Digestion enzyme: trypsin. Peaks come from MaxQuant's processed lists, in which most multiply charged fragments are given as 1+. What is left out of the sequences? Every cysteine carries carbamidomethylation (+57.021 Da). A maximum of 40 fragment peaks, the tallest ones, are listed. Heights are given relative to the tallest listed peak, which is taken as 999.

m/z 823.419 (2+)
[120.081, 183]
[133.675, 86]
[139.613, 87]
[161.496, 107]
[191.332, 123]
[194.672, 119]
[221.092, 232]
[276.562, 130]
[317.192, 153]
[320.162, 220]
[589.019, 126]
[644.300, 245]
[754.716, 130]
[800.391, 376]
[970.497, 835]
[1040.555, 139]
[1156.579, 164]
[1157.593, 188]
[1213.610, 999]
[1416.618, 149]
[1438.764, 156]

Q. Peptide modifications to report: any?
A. No, none.

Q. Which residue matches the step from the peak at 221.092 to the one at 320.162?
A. Measured gap 99.070 versus residue mass 99.068: a match to valine (V).

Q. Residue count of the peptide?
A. 16 amino acid residues.

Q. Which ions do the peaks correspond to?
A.
317.192,y(3)
644.300,y(6)
800.391,y(8)
970.497,y(10)
1156.579,y(11)
1213.610,y(12)
221.092,b(2)
320.162,b(3)

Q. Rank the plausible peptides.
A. GYVLGWGLGVPDDAAR
Confidence: 0.99
Alternative assignments: nothing close